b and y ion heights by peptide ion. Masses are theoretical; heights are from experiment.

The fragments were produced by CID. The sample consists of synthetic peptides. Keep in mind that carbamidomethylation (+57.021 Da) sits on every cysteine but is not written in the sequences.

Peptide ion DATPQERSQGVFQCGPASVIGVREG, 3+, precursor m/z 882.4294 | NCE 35
288.119 2.3 <b3>
315.682 3.5 <y6^2+>
361.183 60.5 <y3>
365.216 3.5 <y7^2+>
399.691 4.7 <b7^2+>
408.732 2.3 <y8^2+>
444.251 4.7 <y9^2+>
460.251 12.8 <y4>
492.777 8.1 <y10^2+>
507.236 2.3 <b9^2+>
513.230 3.5 <b5>
517.273 70.9 <y5>
521.288 7.0 <y11^2+>
535.747 3.5 <b10^2+>
585.281 18.6 <b11^2+>
601.303 9.3 <y12^2+>
630.357 66.3 <y6>
642.273 8.1 <b6>
658.815 14.0 <b12^2+>
665.333 20.9 <y13^2+>
722.844 18.6 <b13^2+>
729.425 27.9 <y7>
738.867 51.2 <y14^2+>
788.401 29.1 <y15^2+>
798.374 16.3 <b7>
802.860 45.4 <b14^2+>
816.457 44.2 <y8>
831.370 24.4 <b15^2+>
885.406 1.2 <b8>
915.415 20.9 <b17^2+>
924.457 7.0 <y18^2+>
958.931 20.9 <b18^2+>
984.547 26.8 <y10>
1002.508 5.8 <y19^2+>
1008.466 30.2 <b19^2+>
1013.465 17.4 <b9>
1041.569 40.7 <y11>
1065.008 87.2 <b20^2+>
1067.029 10.5 <y20^2+>
1070.486 7.0 <b10>
1093.518 27.9 <b21^2+>
1131.058 4.7 <y21^2+>
1143.053 100.0 <b22^2+>
1169.555 46.5 <b11>
1179.585 54.7 <y22^2+>
1201.599 25.6 <y12>
1221.103 8.1 <b23^2+>
1230.108 3.5 <y23^2+>
1265.627 1.2 <y24^2+>
1285.624 1.2 <b24^2+>
1316.623 11.6 <b12>
1329.658 11.6 <y13>
1444.682 5.8 <b13>
1476.726 10.5 <y14>
1604.712 2.3 <b14>
1661.734 2.3 <b15>

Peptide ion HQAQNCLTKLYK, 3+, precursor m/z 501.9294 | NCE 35
147.113 5.0 <y1>
233.114 4.0 <b4^2+>
266.125 18.0 <b2>
276.181 4.0 <y4^2+>
290.135 14.0 <b5^2+>
310.176 13.0 <y2>
326.705 6.0 <y5^2+>
337.162 9.0 <b3>
370.151 26.0 <b6^2+>
383.247 4.0 <y6^2+>
423.260 16.0 <y3>
426.693 2.0 <b7^2+>
463.262 7.0 <y7^2+>
465.220 20.0 <b4>
477.217 7.0 <b8^2+>
520.284 8.0 <y8^2+>
541.264 3.0 <b9^2+>
551.355 11.0 <y4>
579.263 16.0 <b5>
584.313 7.0 <y9^2+>
597.806 20.0 <b10^2+>
619.832 100.0 <y10^2+>
652.403 58.0 <y5>
679.338 18.0 <b11^2+>
683.861 44.0 <y11^2+>
739.294 18.0 <b6>
765.487 28.0 <y6>
852.378 10.0 <b7>
925.518 5.0 <y7>
953.426 8.0 <b8>
1039.560 4.0 <y8>
1081.521 1.0 <b9>

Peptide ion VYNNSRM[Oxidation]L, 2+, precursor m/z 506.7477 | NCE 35
261.639 3.0 <y4^2+>
263.139 31.0 <b2>
279.137 9.0 <y2>
318.660 2.0 <y5^2+>
367.683 4.0 <b6^2+>
375.682 14.0 <y6^2+>
377.182 12.0 <b3>
435.238 7.0 <y3>
441.200 61.0 <b7^2+>
457.213 30.0 <y7^2+>
491.225 12.0 <b4>
522.270 17.0 <y4>
578.257 2.0 <b5>
636.313 30.0 <y5>
734.358 12.0 <b6>
750.356 100.0 <y6>
881.393 2.0 <b7>
913.420 6.0 <y7>

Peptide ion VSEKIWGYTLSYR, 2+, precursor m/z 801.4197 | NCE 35
316.150 1.0 <b3>
338.182 2.0 <y2>
425.214 5.0 <y3>
444.245 9.0 <b4>
538.298 4.0 <y4>
557.329 31.0 <b5>
639.346 9.0 <y5>
643.848 13.0 <y10^2+>
708.370 9.0 <y11^2+>
743.409 17.0 <b6>
751.886 8.0 <y12^2+>
859.431 50.0 <y7>
963.493 5.0 <b8>
1045.510 100.0 <y8>
1064.541 2.0 <b9>
1158.594 35.0 <y9>
1177.625 3.0 <b10>
1264.657 2.0 <b11>
1286.689 2.0 <y10>

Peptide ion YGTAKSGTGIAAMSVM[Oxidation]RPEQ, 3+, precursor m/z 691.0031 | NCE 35
373.172 20.0 <y3>
388.192 2.0 <y6^2+>
431.708 4.0 <y7^2+>
468.743 3.0 <b10^2+>
497.228 6.0 <y8^2+>
504.261 7.0 <b11^2+>
521.272 5.0 <b5>
529.273 38.0 <y4>
532.747 4.0 <y9^2+>
539.780 18.0 <b12^2+>
568.265 4.0 <y10^2+>
605.300 15.0 <b13^2+>
608.304 2.0 <b6>
624.807 4.0 <y11^2+>
648.816 17.0 <b14^2+>
653.318 27.0 <y12^2+>
665.325 3.0 <b7>
676.308 57.0 <y5>
698.350 4.0 <b15^2+>
766.373 2.0 <b8>
771.868 39.0 <b16^2+>
775.377 20.0 <y6>
823.394 2.0 <b9>
849.919 100.0 <b17^2+>
862.409 30.0 <y7>
898.445 6.0 <b18^2+>
936.479 5.0 <b10>
954.469 3.0 <y19^2+>
962.966 45.0 <b19^2+>
993.449 10.0 <y8>
1007.516 6.0 <b11>
1064.486 3.0 <y9>
1078.553 8.0 <b12>
1209.593 4.0 <b13>

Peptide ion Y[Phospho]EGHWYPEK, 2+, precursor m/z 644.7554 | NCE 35
276.155 8.0 <y2>
284.084 1.0 <b4^2+>
373.208 55.0 <y3>
430.101 6.0 <b3>
458.655 22.0 <b6^2+>
507.181 2.0 <b7^2+>
523.241 4.0 <y8^2+>
536.271 26.0 <y4>
567.160 20.0 <b4>
571.703 3.0 <b8^2+>
722.351 25.0 <y5>
753.239 20.0 <b5>
859.410 5.0 <y6>
916.303 100.0 <b6>
1013.355 4.0 <b7>
1045.474 1.0 <y8>
1142.398 17.0 <b8>

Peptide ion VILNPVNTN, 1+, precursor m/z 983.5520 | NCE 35
348.151 2.0 <y3>
440.287 9.0 <b4>
537.340 4.0 <b5>
544.273 100.0 <y5>
636.408 29.0 <b6>
658.315 32.0 <y6>
750.451 43.0 <b7>
771.400 18.0 <y7>
851.499 63.0 <b8>

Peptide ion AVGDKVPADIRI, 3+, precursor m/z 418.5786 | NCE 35
171.113 6.0 <b2>
343.161 4.0 <b4>
401.287 2.0 <y3>
513.801 5.0 <y9^2+>
542.311 100.0 <y10^2+>
561.817 1.0 <b11^2+>
570.325 4.0 <b6>
684.404 2.0 <y6>

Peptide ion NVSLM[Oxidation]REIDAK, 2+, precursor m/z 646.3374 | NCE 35
214.119 2.3 <b2>
218.150 34.9 <y2>
333.177 4.7 <y3>
446.261 7.0 <y4>
537.766 4.7 <b9^2+>
539.782 9.3 <y9^2+>
589.316 4.7 <y10^2+>
846.414 9.3 <b7>
959.498 9.3 <b8>
1074.525 100.0 <b9>
1078.556 7.0 <y9>
1145.562 11.6 <b10>

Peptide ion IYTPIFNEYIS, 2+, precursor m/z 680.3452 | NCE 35
219.134 5.7 <y2>
277.155 11.4 <b2>
378.202 48.6 <b3>
382.197 5.7 <y3>
511.240 17.1 <y4>
588.339 60.0 <b5>
625.283 45.7 <y5>
735.408 48.6 <b6>
772.351 65.7 <y6>
849.451 22.9 <b7>
978.493 22.9 <b8>
982.488 62.8 <y8>
1141.556 100.0 <b9>
1254.641 11.4 <b10>